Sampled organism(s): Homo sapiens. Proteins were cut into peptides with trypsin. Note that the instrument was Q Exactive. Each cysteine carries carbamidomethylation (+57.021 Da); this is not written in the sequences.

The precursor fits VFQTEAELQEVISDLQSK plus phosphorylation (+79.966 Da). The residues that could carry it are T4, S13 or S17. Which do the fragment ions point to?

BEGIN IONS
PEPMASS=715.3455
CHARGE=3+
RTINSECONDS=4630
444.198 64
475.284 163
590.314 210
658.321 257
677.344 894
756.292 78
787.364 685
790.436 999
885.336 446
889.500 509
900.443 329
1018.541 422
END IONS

For y(6) at 677.344, y(7) at 790.436 and y(8) at 889.500, T4 gives a match and placement on S13 gives none. y(6) at 677.344, y(7) at 790.436 and y(8) at 889.500: consistent with T4, not with S17. The location is T4: VFQT[Phospho]EAELQEVISDLQSK.

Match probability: 99%
Annotated peaks:
y(7)	790.436
y(6)	677.344
b(7)-H3PO4	787.364
y(8)	889.500
b(7)	885.336
y(9)	1018.541
b(8)-H3PO4	900.443
b(6)-H3PO4	658.321
y(5)	590.314
y(4)	475.284
b(6)	756.292